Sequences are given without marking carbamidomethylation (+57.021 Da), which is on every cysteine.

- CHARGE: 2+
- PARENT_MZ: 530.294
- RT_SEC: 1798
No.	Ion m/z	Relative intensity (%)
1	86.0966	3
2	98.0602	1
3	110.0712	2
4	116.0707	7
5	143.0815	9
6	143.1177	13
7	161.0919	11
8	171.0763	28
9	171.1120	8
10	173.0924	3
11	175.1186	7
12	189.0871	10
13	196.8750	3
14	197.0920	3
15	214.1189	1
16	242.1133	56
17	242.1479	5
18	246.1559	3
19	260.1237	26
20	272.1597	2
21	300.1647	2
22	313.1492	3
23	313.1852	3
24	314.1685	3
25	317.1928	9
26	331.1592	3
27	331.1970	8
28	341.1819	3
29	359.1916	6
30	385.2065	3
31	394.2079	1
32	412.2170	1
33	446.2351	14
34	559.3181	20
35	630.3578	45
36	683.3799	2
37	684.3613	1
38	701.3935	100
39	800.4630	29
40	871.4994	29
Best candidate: STAAVAGRVLD - very strong, 99%
Mods: none | Theoretical neutral mass: 1058.5720 Da | Matched intensity: 63% | Backbone bonds with an ion: 5 of 10 | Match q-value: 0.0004 | Species: Sordaria macrospora
Explained peaks: 559.32: y5; 630.36: y6 +A; 800.46: y8 +AV; 871.50: y9 +A; 189.09: b2 +ST; 260.12: b3 +A; 331.16: b4 +A; 171.08: b2-H2O; 242.11: b3-H2O; 313.15: b4-H2O; 412.22: b5-H2O; 161.09: a2; 143.08: int AA; 143.12: int AV-CO; 171.11: int AV; 173.09: int TA; 242.15: int AAV; 313.19: int AAVA; 86.10: immonium L/I

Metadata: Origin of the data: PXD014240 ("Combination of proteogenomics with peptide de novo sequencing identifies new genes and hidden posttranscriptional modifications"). Species of origin: Sordaria macrospora. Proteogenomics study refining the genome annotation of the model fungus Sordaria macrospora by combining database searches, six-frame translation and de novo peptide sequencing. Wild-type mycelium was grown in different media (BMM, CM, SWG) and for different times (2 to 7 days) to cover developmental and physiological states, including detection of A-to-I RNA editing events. Conditions of this sample: strain: R19027 (wild type); genotype: wild type; genome: PRJNA391581; material: mycelium; time: 7 days; medium: BMM liquid medium; method: trypsin digestion, pH 8. The protease here was trypsin.